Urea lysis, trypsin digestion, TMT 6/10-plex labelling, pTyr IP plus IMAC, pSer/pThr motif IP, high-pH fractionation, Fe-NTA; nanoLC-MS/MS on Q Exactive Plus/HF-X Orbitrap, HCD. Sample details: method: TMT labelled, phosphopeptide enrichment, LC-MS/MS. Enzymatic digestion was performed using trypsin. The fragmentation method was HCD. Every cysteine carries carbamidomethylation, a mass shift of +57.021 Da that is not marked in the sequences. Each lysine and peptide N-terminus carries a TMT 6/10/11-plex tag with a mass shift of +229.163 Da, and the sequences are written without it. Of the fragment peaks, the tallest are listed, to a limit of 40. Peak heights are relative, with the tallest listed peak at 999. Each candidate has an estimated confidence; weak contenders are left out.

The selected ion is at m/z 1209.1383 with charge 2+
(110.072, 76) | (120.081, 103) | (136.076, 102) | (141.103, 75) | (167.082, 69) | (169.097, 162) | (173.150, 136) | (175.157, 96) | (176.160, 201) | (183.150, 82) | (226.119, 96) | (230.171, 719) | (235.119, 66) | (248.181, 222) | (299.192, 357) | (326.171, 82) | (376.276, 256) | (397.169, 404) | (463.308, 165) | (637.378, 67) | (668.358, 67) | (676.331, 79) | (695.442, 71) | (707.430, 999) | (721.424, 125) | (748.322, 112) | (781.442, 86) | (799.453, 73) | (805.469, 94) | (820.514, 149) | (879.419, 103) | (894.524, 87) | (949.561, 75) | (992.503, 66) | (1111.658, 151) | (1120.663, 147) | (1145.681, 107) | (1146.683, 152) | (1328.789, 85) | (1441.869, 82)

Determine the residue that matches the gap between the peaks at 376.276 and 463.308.
The distance between the peaks is 87.032, which fits the residue mass of serine (S), 87.032.

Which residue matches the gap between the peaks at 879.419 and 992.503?
The residue matching the gap of 113.084 is leucine or isoleucine (L/I), residue mass 113.084.

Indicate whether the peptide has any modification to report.
Yes, the peptide carries phosphorylation on S1 and phosphorylation on S9.

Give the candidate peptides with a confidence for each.
S(+79.97)PNSAILLS(+79.97)PVEIPFSK
Assignment confidence: near certain, 99%

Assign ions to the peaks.
707.43 = y4, 230.17 = tag ion, 397.17 = b1, 376.28 = y1, 463.31 = y2, 1146.68 = y8 M+1, 820.51 = y5, 748.32 = b5-H2O, 1145.68 = y8, 120.08 = imm(F), 879.42 = b6, 894.52 = b7-H3PO4, 781.44 = b6-H3PO4, 326.17 = int. PVE, 949.56 = y6, 668.36 = b5-H3PO4, 992.50 = b7

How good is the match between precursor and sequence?
The computed m/z is 1209.1304; the error is therefore +6.6 ppm.

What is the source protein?
Syntabulin (Sybu, Q8BHS8), residues 549 to 565.

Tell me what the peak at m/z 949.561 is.
The ion observed at m/z 949.561 is y6. It represents the last 6 residues (EIPFSK), charge 1+.